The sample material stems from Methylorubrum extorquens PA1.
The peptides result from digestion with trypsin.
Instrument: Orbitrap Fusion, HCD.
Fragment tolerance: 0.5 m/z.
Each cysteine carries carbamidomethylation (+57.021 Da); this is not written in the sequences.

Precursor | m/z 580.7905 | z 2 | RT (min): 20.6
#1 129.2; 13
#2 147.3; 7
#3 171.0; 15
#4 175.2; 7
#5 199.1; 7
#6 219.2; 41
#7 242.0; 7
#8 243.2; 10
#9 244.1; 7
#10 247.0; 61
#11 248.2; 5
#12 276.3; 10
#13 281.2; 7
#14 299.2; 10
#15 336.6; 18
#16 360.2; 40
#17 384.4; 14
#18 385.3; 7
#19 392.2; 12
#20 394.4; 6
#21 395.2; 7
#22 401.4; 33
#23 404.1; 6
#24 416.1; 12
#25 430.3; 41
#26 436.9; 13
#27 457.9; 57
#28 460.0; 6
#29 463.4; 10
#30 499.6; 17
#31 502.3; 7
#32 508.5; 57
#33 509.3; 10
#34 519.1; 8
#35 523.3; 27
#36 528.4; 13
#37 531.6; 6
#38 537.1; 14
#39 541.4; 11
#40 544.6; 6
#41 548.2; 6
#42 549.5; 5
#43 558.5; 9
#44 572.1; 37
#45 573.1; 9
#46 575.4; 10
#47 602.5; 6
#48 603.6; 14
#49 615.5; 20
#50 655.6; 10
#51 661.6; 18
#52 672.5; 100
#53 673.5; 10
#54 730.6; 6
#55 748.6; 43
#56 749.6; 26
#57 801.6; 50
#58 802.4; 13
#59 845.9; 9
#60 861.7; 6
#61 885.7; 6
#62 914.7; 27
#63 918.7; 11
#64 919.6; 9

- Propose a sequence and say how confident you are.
  DMLEGGKPASR
Est. probability: 99%

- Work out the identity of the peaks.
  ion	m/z
y1+	175.2
y4+	430.3
y5+	558.5
y6+	615.5
y7+	672.5
y8+	801.6
y8++	401.4
y9+	914.7
y9++	457.9
y10++	523.3
b2+	247.0
b3+	360.2
y5-NH3+	541.4
b5-H2O+	528.4
a2+	219.2
precursor-H2O++	572.1
y7+ M+1	673.5
y8+ M+1	802.4

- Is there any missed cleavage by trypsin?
  The peptide contains none.

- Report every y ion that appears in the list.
  y1, y4, y5, y6, y7, y8, y9 and y10.

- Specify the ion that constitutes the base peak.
  m/z 672.5 is due to y7+, that is, the last 7 residues (GGKPASR), charge 1+.